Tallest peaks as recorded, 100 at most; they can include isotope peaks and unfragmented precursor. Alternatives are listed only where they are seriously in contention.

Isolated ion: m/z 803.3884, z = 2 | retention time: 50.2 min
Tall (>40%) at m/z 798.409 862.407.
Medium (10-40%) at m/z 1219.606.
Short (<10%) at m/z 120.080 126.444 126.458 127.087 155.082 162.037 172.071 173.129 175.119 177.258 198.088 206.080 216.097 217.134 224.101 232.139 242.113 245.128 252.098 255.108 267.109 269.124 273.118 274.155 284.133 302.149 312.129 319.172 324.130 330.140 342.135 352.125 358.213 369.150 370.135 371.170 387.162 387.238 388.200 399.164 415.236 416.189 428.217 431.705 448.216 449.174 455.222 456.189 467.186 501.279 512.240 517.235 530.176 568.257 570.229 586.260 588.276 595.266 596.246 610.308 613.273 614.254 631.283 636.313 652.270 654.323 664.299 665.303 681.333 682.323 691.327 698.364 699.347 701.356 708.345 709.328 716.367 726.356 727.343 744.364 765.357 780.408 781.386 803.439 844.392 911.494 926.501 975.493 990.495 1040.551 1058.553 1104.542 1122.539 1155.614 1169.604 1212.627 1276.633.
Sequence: GGTNGPFIPIGM(+15.99)ESGR
Confidence in the match: secure
Modified residues: oxidation on M12
Elemental formula: C68H108N20O23S
Theoretical neutral mass: 1604.7617 Da
Error: +0.3 ppm
Share of listed intensity explained: 77%
Bond coverage: 11 of 15
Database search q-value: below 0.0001
Taxon: Sordaria macrospora
Neutral mass: 1604.762 Da
Explained peaks: 120.080 imm. F, 127.087 int. GP-CO, 155.082 int. GP, 172.071 int. NG, 175.119 y1, 198.088 b3-H2O, 216.097 b3, 217.134 int. PF-CO, 232.139 y2, 245.128 int. PF, 255.108 int. GTN-H2O, 269.124 int. NGP, 273.118 int. GTN, 302.149 y3-NH3, 312.129 b4-H2O, 319.172 y3, 330.140 b4, 358.213 int. PFI, 369.150 b5-H2O, 370.135 b5-NH3, 387.162 b5, 416.189 int. NGPF, 431.705 y8++, 448.216 y4, 467.186 b6-NH3, 588.276 y6-CH4SO, 610.308 y11++, 613.273 b7-H2O, 614.254 b7-NH3, 631.283 b7, 652.270 y6, 701.356 y7-CH4SO, 716.367 a8, 726.356 b8-H2O, 727.343 b8-NH3, 744.364 b8, 765.357 y7, 798.409 y8-CH4SO, 844.392 y8-H2O, 862.407 y8, 911.494 y9-CH4SO, 975.493 y9, 1104.542 y10-H2O, 1155.614 y11-CH4SO, 1212.627 y12-CH4SO, 1219.606 y11, 1276.633 y12

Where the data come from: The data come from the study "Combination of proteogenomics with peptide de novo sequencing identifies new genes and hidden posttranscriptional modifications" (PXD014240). Organism(s): Sordaria macrospora. Peptides were produced with trypsin as the protease.